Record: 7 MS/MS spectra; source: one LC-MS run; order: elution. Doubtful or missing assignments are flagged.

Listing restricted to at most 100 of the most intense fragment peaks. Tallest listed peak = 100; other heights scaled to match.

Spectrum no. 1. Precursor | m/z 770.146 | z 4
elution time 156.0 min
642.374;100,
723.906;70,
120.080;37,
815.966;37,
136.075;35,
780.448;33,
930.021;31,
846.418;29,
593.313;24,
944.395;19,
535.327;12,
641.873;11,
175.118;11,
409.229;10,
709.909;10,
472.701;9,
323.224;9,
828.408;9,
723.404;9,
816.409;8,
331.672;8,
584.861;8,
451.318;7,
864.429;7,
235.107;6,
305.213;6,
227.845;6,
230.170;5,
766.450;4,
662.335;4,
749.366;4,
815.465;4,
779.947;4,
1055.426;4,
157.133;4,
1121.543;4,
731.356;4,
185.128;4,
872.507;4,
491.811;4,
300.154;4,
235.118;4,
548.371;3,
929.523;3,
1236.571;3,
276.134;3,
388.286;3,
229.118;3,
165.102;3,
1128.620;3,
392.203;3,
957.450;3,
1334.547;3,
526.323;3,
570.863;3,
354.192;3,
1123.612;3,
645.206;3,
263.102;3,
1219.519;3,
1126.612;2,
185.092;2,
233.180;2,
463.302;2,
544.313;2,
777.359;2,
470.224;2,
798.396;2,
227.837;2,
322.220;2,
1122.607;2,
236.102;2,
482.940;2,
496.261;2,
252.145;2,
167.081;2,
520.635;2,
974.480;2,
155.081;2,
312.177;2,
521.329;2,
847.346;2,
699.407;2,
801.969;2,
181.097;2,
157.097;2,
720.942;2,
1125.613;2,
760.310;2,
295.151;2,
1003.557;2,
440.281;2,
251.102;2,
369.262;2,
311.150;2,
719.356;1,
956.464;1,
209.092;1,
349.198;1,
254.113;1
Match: [+304.2071]-K[+304.2071]STGSVDYLALDFQPSS[+79.9663]PSPHR 0.99
Explained peaks: 120.080 [imm. F], 136.075 [imm. Y], 157.097 [internal-PS-CO], 157.133 [internal-LA-CO], 167.081 [internal-PS-H2O], 175.118 [y1], 185.092 [internal-PS], 185.128 [internal-LA], 229.118 [internal-LD], 235.107 [internal-DF-CO], 235.118 [internal-PH], 263.102 [internal-DF], 276.134 [internal-FQ], 295.151 [y2-NH3], 300.154 [internal-ALD], 305.213 [tag ion], 312.177 [y2], 331.672 [y6-H3PO4(2+)], 369.262 [b1(2+)], 392.203 [y3-NH3], 409.229 [y3], 463.302 [b3(2+)], 472.701 [y8(2+)], 491.811 [b4(2+)], 496.261 [y4], 526.323 [b5-H2O(2+)], 535.327 [b5(2+)], 584.861 [b6(2+)], 593.313 [y5], 642.374 [b7(2+)], 662.335 [y6-H3PO4], 723.906 [b8(2+)], 749.366 [y7-H3PO4], 760.310 [y6], 780.448 [b9(2+)], 815.966 [b10(2+)], 846.418 [y8-H3PO4], 847.346 [y7], 872.507 [b11(2+)], 930.021 [b12(2+)], 944.395 [y8], 974.480 [y9-H3PO4], 1003.557 [b13(2+)], 1055.426 [y9-NH3], 1121.543 [y10-H3PO4], 1219.519 [y10], 1236.571 [y11-H3PO4], 1334.547 [y11]

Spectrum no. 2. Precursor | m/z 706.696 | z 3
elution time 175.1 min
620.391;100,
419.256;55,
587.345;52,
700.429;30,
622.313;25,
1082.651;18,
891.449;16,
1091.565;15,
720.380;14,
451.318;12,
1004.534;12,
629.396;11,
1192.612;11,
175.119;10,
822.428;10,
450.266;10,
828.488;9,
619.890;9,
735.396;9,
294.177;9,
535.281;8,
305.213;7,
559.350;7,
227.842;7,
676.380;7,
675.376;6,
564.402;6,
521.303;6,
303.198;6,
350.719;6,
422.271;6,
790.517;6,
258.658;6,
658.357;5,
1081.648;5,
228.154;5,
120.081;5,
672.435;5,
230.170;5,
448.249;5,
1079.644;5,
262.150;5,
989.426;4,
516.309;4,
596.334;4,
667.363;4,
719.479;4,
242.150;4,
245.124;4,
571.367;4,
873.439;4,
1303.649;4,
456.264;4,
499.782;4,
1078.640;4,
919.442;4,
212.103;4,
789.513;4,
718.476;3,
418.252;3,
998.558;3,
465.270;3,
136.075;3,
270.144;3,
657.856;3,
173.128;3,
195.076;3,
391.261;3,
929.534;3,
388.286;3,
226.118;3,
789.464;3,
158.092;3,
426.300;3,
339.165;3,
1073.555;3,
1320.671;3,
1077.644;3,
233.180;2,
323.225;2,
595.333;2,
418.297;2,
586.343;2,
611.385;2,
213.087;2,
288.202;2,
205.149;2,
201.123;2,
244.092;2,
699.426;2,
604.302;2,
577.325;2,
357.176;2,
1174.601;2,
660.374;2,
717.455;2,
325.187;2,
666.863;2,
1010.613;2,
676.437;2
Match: [+304.2071]-NPALQTSLS[+79.9663]SLSSSVSR 0.95
Explained peaks: 158.092 [y1-NH3], 173.128 [internal-SL-CO], 175.119 [y1], 201.123 [internal-SL], 242.150 [internal-LQ], 245.124 [y2-NH3], 262.150 [y2], 305.213 [tag ion], 391.261 [a1], 419.256 [b1], 448.249 [y4], 516.309 [b2], 535.281 [y5], 559.350 [a3], 587.345 [b3], 604.302 [y6-H2O], 622.313 [y6], 672.435 [a4], 700.429 [b4], 735.396 [y7], 822.428 [y8], 828.488 [b5], 891.449 [y9-H3PO4], 929.534 [b6], 989.426 [y9], 998.558 [b7-H2O], 1004.534 [y10-H3PO4], 1091.565 [y11-H3PO4], 1192.612 [y12-H3PO4], 1320.671 [y13-H3PO4]

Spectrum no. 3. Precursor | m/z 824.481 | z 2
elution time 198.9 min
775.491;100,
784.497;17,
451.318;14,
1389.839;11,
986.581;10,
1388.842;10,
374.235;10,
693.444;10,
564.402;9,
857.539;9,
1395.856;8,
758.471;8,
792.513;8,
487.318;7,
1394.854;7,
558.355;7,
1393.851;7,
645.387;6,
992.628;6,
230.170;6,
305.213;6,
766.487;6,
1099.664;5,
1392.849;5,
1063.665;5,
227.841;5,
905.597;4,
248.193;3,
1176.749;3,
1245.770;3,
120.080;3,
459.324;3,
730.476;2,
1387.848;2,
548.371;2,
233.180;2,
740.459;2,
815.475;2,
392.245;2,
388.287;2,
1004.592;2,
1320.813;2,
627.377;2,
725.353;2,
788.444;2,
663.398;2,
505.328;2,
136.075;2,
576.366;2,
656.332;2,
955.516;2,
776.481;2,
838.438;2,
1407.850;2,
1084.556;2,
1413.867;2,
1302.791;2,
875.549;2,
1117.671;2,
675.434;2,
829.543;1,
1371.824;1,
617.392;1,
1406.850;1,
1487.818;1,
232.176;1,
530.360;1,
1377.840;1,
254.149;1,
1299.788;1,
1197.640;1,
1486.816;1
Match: [+304.2071]-S[+79.9663]LASLVEIK[+304.2071] 0.99
Explained peaks: 305.213 [tag ion], 451.318 [y1], 487.318 [b2-H3PO4], 558.355 [b3-H3PO4], 564.402 [y2], 645.387 [b4-H3PO4], 656.332 [b3], 675.434 [y3-H2O], 693.444 [y3], 725.353 [b4-H2O], 758.471 [b5-H3PO4], 775.491 [parent-H3PO4(2+)], 792.513 [y4], 815.475 [parent-H2O(2+)], 838.438 [b5-H2O], 857.539 [b6-H3PO4], 905.597 [y5], 955.516 [b6], 986.581 [b7-H3PO4], 992.628 [y6], 1063.665 [y7], 1084.556 [b7], 1099.664 [b8-H3PO4], 1176.749 [y8], 1197.640 [b8]

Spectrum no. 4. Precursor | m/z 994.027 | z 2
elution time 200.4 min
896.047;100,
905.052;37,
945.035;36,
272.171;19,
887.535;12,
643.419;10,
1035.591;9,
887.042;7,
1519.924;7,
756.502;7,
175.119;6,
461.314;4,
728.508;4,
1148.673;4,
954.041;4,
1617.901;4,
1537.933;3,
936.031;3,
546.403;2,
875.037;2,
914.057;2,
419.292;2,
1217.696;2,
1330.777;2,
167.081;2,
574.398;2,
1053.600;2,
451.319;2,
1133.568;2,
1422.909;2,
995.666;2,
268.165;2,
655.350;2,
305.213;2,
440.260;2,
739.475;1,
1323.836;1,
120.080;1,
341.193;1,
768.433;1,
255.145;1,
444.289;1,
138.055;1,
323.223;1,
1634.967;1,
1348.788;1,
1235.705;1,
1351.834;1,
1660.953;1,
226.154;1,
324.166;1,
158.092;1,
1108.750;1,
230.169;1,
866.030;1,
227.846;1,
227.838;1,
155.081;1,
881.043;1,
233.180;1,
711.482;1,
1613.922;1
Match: [+304.2071]-RLS[+79.9663]LPGLLSQVS[+79.9663]PR 0.99
Explained peaks: 158.092 [y1-NH3], 175.119 [y1], 255.145 [y2-NH3], 268.165 [internal-LPG], 272.171 [y2], 305.213 [tag ion], 341.193 [y3-H3PO4], 440.260 [y4-H3PO4], 461.314 [b1], 546.403 [a2], 574.398 [b2], 643.419 [b3-H3PO4], 655.350 [y6-H3PO4], 756.502 [b4-H3PO4], 768.433 [y7-H3PO4], 945.035 [parent-H3PO4(2+)], 1035.591 [y10-H3PO4], 1133.568 [y10], 1148.673 [y11-H3PO4], 1217.696 [b8-NH3], 1351.834 [b10-H3PO4], 1617.901 [b12-H3PO4]

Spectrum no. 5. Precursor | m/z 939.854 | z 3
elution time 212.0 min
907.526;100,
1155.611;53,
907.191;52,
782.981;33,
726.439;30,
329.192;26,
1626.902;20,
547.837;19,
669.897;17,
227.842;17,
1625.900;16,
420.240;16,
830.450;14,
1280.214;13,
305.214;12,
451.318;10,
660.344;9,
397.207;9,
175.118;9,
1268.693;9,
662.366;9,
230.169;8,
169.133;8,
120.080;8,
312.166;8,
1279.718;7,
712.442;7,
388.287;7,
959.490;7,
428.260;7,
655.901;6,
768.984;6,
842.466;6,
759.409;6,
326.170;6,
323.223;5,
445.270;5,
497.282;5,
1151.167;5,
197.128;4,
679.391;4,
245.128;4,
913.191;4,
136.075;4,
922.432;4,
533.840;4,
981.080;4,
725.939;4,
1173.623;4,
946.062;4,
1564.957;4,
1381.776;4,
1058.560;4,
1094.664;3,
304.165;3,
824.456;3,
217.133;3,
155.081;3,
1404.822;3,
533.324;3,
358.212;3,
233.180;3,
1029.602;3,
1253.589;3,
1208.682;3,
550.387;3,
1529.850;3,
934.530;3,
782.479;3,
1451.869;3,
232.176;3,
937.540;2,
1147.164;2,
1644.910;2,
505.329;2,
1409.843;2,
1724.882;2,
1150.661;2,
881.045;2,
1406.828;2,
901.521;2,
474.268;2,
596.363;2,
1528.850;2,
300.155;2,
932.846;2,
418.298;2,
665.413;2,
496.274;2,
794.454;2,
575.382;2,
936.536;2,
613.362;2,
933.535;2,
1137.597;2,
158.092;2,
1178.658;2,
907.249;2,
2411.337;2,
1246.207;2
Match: [+304.2071]-DLEK[+304.2071]PFLLPVEAVYS[+79.9663]VPGR 0.99
Explained peaks: 120.080 [imm. F], 136.075 [imm. Y], 155.081 [internal-PG], 158.092 [y1-NH3], 169.133 [internal-PV-CO], 175.118 [y1], 197.128 [internal-PV], 217.133 [internal-PF-CO], 245.128 [internal-PF], 300.155 [internal-VEA], 305.214 [tag ion], 312.166 [y3-NH3], 326.170 [internal-PVE], 329.192 [y3], 358.212 [internal-PFL], 397.207 [internal-PVEA], 420.240 [b1], 428.260 [y4], 496.274 [internal-PVEAV], 497.282 [y5-H3PO4], 505.329 [a2], 533.324 [b2], 547.837 [b4(2+)], 596.363 [b5(2+)], 660.344 [y6-H3PO4], 662.366 [b3], 669.897 [b6(2+)], 726.439 [b7(2+)], 759.409 [y7-H3PO4], 782.981 [b8(2+)], 830.450 [y8-H3PO4], 881.045 [b10(2+)], 907.191 [parent-H3PO4(3+)], 907.526 [parent-H3PO4(3+)+i], 959.490 [y9-H3PO4], 981.080 [b12(2+)], 1029.602 [y16-H3PO4(2+)], 1058.560 [y10-H3PO4], 1094.664 [b4], 1150.661 [y18-H3PO4(2+)], 1151.167 [y18-H3PO4(2+)+i], 1155.611 [y11-H3PO4], 1253.589 [y11], 1268.693 [y12-H3PO4], 1381.776 [y13-H3PO4], 1451.869 [b7], 1528.850 [y14-H3PO4], 1529.850 [y14-H3PO4+i], 1564.957 [b8], 1625.900 [y15-H3PO4], 1626.902 [y15-H3PO4+i]

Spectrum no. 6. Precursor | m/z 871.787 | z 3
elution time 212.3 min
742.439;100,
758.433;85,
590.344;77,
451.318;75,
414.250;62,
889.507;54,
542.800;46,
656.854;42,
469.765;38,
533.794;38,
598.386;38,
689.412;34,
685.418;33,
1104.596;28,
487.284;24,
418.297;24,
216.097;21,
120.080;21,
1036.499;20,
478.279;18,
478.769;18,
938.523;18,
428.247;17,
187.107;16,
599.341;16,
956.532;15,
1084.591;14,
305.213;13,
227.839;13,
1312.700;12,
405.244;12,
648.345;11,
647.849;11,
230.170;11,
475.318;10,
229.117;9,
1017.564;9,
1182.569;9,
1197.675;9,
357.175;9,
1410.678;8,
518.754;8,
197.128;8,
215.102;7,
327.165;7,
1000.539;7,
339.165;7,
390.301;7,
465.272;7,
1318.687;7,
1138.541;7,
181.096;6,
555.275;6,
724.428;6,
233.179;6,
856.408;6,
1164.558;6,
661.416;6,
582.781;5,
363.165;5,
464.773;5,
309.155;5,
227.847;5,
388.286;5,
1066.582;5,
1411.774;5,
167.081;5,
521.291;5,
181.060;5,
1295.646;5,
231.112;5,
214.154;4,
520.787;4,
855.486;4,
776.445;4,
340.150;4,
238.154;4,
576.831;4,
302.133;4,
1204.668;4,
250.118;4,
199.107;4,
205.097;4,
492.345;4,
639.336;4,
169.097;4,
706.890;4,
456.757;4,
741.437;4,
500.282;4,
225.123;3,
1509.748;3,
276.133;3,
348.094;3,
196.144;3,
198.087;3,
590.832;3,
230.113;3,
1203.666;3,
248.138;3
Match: [+304.2071]-LGDVS[+79.9663]PTQIDVSQFGSFK[+304.2071] 0.99
Explained peaks: 120.080 [imm. F], 169.097 [internal-VS-H2O], 181.096 [internal-PT-H2O], 187.107 [internal-VS], 198.087 [internal-SQ-H2O], 199.107 [internal-PT], 205.097 [internal-FG], 215.102 [internal-DV], 216.097 [internal-SQ], 229.117 [internal-ID], 230.113 [internal-TQ], 248.138 [internal-QF-CO], 276.133 [internal-QF], 302.133 [internal-DVS], 305.213 [tag ion], 309.155 [internal-PTQ-H2O], 327.165 [internal-PTQ], 357.175 [internal-QID], 363.165 [internal-SQF], 390.301 [a1], 418.297 [b1], 451.318 [y1], 475.318 [b2], 500.282 [y6-H2O(2+)], 555.275 [internal-PTQID], 590.344 [b3], 598.386 [y2], 661.416 [a4], 685.418 [y3], 689.412 [b4], 724.428 [y4-H2O], 742.439 [y4], 758.433 [b5-H3PO4], 855.486 [b6-H3PO4], 856.408 [b5], 889.507 [y5], 956.532 [b7-H3PO4], 1000.539 [y6-NH3], 1017.564 [y6], 1036.499 [b7-H2O], 1084.591 [b8-H3PO4], 1104.596 [y7], 1164.558 [b8-H2O], 1182.569 [b8], 1197.675 [b9-H3PO4], 1203.666 [y8], 1204.668 [y8+i], 1295.646 [b9], 1312.700 [b10-H3PO4], 1318.687 [y9], 1410.678 [b10], 1411.774 [b11-H3PO4], 1509.748 [b11]

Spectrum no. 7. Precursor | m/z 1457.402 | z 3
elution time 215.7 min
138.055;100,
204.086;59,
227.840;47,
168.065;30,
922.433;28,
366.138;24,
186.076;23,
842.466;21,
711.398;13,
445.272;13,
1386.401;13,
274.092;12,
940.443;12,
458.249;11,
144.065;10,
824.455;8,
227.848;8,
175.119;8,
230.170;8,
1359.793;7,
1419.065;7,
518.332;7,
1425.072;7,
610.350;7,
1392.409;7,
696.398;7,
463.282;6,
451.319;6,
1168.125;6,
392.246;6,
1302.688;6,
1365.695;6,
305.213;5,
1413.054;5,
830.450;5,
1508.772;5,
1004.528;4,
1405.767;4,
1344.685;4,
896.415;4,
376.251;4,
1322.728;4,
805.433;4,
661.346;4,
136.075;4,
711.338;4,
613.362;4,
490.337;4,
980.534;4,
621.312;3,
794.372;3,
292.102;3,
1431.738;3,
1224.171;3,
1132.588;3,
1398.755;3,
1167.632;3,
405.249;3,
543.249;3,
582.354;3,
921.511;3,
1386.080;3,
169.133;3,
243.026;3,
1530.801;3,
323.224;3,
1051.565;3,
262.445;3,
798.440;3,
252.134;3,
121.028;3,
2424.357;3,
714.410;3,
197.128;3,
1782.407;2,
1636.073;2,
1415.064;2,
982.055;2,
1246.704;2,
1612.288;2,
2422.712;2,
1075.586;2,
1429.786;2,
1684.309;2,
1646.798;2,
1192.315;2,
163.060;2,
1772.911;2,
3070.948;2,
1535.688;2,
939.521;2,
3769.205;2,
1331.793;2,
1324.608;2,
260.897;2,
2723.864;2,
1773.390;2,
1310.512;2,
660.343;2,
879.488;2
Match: [+304.2071]-SAFTPATATGSS[+79.9663]PS[+79.9663]PVLGQGEK[+304.2071]VEGLQAQALYPWR 0.60; [+304.2071]-SAFTPATATGS[+79.9663]SPS[+79.9663]PVLGQGEK[+304.2071]VEGLQAQALYPWR 0.20; [+304.2071]-SAFTPATAT[+79.9663]GSSPS[+79.9663]PVLGQGEK[+304.2071]VEGLQAQALYPWR 0.15
These differ only in where the modification sits.
Explained peaks (best match): 136.075 [imm. Y], 175.119 [y1], 305.213 [tag ion], 392.246 [b1], 445.272 [b2-H2O], 458.249 [y3], 463.282 [b2], 582.354 [a3], 610.350 [b3], 621.312 [y4], 711.398 [b4], 805.433 [y6], 879.488 [b6], 980.534 [b7], 982.055 [y14(2+)], 1004.528 [y8], 1051.565 [b8], 1132.588 [y9], 1167.632 [y18(2+)], 1168.125 [y18(2+)+i], 1224.171 [y19(2+)], 1302.688 [y11], 1365.695 [b12-H3PO4], 1431.738 [y12], 1530.801 [y13]

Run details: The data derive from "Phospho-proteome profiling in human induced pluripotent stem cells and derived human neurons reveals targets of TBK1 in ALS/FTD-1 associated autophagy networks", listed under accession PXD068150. The sample was taken from Homo sapiens. The sample: method: TMTpro 18-plex, Orbitrap HCD MS2. For digestion, trypsin was used. Fragmentation | HCD.